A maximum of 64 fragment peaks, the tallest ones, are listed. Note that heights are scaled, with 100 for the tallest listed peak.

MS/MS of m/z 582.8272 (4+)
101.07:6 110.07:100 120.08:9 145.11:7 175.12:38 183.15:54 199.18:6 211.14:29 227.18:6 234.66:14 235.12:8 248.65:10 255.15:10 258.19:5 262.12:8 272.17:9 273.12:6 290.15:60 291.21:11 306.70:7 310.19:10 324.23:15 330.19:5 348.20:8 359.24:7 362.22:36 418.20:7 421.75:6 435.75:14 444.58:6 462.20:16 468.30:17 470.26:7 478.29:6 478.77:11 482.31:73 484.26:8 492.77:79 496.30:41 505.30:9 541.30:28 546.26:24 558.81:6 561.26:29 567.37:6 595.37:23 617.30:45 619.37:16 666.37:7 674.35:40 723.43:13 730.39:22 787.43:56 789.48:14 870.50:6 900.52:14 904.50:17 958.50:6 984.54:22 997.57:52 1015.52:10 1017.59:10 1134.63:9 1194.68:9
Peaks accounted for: [(175.12, "y1 +R"), (290.15, "y2 +D"), (462.20, "y4 +GD"), (561.26, "y5 +V"), (674.35, "y6 +I"), (787.43, "y7 +I"), (900.52, "y8 +I"), (997.57, "y9 +P"), (1134.63, "y10 +H"), (258.19, "b1 +(+144.10)-I"), (359.24, "b2 +T"), (496.30, "b3 +H"), (248.65, "b3^2"), (595.37, "b4 +V"), (723.43, "b5 +Q"), (362.22, "b5^2"), (870.50, "b6 +F"), (435.75, "b6^2"), (984.54, "b7 +N"), (492.77, "b7^2"), (541.30, "b8^2 +P"), (1194.68, "b9 +I"), (666.37, "b10^2 +H"), (444.58, "b10^3"), (273.12, "y2-NH3"), (558.81, "y10-H2O^2"), (478.29, "b3-H2O"), (484.26, "b7-NH3^2"), (468.30, "a3"), (567.37, "a4"), (183.15, "internal-PI-CO"), (199.18, "internal-II-CO"), (211.14, "internal-PI"), (227.18, "internal-II"), (235.12, "internal-HP"), (262.12, "internal-FN"), (324.23, "internal-PII"), (348.20, "internal-PIH"), (101.07, "Q immonium"), (110.07, "H immonium"), (120.08, "F immonium"), (145.11, "intact tag")]
Shortlist: {"(+144.10)-ITHVQFNPIHPIIIVGDDR": "99%"}
Calculated monoisotopic mass: 2327.2872 Da; Intensity explained: 73%; Protein: Dynein axonemal intermediate chain 1 (Dnai1, Q8C0M8); Protein positions: 634-652; Stretches of unproven order: G16-D17

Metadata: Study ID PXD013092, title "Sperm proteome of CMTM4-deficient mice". The analysed material came from Mus musculus. Recorded for this sample: material: sperm; itraq mix: Cmtm4 knockout and wild type. The peptides come from proteins digested with trypsin. Acquisition instrument: Q Exactive.